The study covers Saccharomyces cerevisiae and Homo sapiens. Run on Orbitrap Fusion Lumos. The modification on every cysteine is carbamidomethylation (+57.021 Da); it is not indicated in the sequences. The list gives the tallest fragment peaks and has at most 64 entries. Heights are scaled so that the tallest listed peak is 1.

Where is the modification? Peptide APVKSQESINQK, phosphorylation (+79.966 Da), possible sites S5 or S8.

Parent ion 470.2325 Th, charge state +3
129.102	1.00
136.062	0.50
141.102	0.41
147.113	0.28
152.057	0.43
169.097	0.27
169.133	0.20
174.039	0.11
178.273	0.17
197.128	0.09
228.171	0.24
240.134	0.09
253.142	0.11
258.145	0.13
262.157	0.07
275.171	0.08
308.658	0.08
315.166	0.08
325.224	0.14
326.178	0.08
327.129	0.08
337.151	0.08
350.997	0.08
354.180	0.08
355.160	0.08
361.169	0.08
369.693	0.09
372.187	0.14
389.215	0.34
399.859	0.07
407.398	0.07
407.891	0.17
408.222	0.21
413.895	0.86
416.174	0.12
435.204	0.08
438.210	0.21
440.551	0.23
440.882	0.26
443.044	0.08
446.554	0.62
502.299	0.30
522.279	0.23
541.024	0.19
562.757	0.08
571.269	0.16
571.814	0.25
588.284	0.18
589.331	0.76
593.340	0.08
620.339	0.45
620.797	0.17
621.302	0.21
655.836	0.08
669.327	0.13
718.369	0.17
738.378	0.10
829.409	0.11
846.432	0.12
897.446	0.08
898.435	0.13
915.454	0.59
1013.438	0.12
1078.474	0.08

The ion evidence from y5 at 589.331, y6 at 718.369 and y7 at 846.432 matches a modified S5 and not a modification on S8. The site of modification is S5; the peptide is APVKS(ph)QESINQK.

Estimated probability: 99%
Peaks accounted for: y1-18 129.102, a2 141.102, y1 147.113, b2 169.097, internal PV-28 169.133, internal PV 197.128, internal VK 228.171, y2-17 258.145, y2 275.171, internal SIN 315.166, internal PVK 325.224, y3-17 372.187, y3 389.215, y11(3+) 446.554, y4 502.299, y9-98(2+) 522.279, y9-17(2+) 562.757, y9(2+) 571.269, y10-98(2+) 571.814, y5 589.331, b6-98 593.340, y11-98(2+) 620.339, y10(2+) 620.797, y10(2+) M+1 621.302, y11(2+) 669.327, y6 718.369, y7-17 829.409, y7 846.432, y8-98 915.454, y8 1013.438